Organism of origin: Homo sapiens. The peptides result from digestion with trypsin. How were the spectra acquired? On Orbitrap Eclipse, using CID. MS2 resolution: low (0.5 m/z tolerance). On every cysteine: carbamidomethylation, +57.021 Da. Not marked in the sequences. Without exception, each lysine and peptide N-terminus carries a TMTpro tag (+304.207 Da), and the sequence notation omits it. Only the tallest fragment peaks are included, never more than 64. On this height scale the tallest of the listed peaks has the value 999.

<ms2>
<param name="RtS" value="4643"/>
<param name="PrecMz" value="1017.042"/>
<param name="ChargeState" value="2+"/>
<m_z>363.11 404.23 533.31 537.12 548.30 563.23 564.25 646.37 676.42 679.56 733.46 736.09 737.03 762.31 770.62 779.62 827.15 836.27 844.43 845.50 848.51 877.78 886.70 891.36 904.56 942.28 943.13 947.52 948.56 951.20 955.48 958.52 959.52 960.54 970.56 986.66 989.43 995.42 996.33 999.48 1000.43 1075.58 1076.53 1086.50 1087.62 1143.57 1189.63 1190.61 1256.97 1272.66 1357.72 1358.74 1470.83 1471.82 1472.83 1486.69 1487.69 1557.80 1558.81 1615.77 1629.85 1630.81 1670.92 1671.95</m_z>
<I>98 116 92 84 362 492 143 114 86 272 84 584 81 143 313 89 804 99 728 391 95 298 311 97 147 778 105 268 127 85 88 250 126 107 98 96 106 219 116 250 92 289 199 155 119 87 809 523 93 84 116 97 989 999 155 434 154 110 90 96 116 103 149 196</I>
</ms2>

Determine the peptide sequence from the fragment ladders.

The precursor has m/z 1017.042 and charge 2+, which gives a neutral mass of 2032.069 Da.

y series, read from the C-terminus, beginning at water plus a proton (19.018):
y(n) 363.11: +344.09 = a stretch of undetermined residues
y(n) 563.23: +200.12 = possibly A + E, or L/I + S, or T + V
y(n) 676.42: +113.19 = L/I
y(n) 844.43: +168.01 = possibly A + P
y(n) 958.52: +114.09 = N
y(n) 1086.50: +127.98 = Q
y(n) 1629.85: +543.35 = a stretch of undetermined residues
Spacing between the final y ion and MH+: 403.23 = V with the terminal +304.21

Start at 1.007 (a proton) and follow the b series from the N-terminus:
b1 404.23: +403.22 = V with the terminal +304.21
b2 533.31: +129.08 = E
b3 646.37: +113.06 = L/I
b4 733.46: +87.09 = S
b5 848.51: +115.05 = D
b6 947.52: +99.01 = V
b7 1075.58: +128.06 = Q
b8 1189.63: +114.05 = N
b10 1357.72: +168.09 = possibly A + P
b11 1470.83: +113.11 = L/I
b12 1557.80: +86.97 = S
b13 1670.92: +113.12 = L/I
From the final b ion to the whole peptide (MH+ minus water): 344.15 = a stretch of undetermined residues

Putting the steps together: VELSDVQN(168.09 Da)LSL(344.09 Da). This is not a full sequence. L = Leu or Ile.

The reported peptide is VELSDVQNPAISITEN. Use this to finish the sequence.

Gap 168.09 -> PA (168.090)
Gap 344.09 -> TEN (344.133)
Total: 2032.065 Da calculated, 2032.069 Da from the precursor.

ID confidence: 99%
Annotated peaks:
363.11 → y(3)
404.23 → b(1)
533.31 → b(2)
563.23 → y(5)
564.25 → y(5) isotope
646.37 → b(3)
676.42 → y(6)
733.46 → b(4)
844.43 → y(8)
845.50 → y(8) isotope
848.51 → b(5)
947.52 → b(6)
948.56 → b(6) isotope
958.52 → y(9)
959.52 → y(9) isotope
1075.58 → b(7)
1076.53 → b(7) isotope
1086.50 → y(10)
1087.62 → y(10) isotope
1189.63 → b(8)
1190.61 → b(8) isotope
1357.72 → b(10)
1358.74 → b(10) isotope
1470.83 → b(11)
1471.82 → b(11) isotope
1557.80 → b(12)
1558.81 → b(12) isotope
1629.85 → y(15)
1630.81 → y(15) isotope
1670.92 → b(13)